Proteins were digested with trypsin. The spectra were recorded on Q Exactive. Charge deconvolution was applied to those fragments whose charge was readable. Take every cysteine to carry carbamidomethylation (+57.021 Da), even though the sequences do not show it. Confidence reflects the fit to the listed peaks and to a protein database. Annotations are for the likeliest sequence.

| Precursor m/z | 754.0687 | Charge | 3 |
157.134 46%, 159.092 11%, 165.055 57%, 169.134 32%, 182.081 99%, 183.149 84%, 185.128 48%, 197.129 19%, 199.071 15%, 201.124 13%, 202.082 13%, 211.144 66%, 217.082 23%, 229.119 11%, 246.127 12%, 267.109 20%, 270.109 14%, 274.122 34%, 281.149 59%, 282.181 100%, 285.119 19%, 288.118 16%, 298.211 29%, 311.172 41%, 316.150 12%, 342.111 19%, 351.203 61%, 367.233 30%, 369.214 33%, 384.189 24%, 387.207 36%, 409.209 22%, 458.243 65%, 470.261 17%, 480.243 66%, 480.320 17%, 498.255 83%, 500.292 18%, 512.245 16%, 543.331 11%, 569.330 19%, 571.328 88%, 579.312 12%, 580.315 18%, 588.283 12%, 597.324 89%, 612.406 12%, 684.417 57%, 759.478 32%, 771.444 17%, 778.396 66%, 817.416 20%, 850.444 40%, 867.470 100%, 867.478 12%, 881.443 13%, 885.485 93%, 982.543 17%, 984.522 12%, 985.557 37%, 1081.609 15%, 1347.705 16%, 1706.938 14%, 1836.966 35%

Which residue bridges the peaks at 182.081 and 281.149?
The gap amounts to 99.068; the matching residue is valine (V) at residue mass 99.068.

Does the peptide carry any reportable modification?
The answer is no.

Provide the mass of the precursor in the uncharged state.
2259.184 Da, where the mass equals 3 times (m/z − 1.00728).

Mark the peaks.
182.08	y1 +Y
281.15	y2 +V
778.40	y7
185.13	b2 +AI
298.21	b3 +I
458.24	b4 +C
571.33	b5 +I
684.42	b6 +I
771.44	b7 +S
885.49	b8 +N
982.54	b9 +P
1081.61	b10 +V
867.48	b8-H2O
157.13	a2
543.33	a5
270.11	internal ASE-H2O
282.18	internal PIA
288.12	internal ASE
311.17	internal NPV
316.15	internal SEV
369.21	internal PIAS
387.21	internal IIC
498.26	internal PIASE
500.29	internal IICI
597.32	internal PIASEV

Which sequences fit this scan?
1) AIICIISNPVNSTVPIASEVY: 0.99

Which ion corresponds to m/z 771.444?
That peak, m/z 771.444, is b7: the first 7 residues (AIICIIS), charge 1+.

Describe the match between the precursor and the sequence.
That is an error of +1.0 ppm, since the calculated m/z is 754.0680.

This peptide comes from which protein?
Malate dehydrogenase (NEMVEDRAFT_v1g248519, A7T1J0), residues 140 to 160 (shared; other genes: 1).

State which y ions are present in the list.
y1, y2 and y7.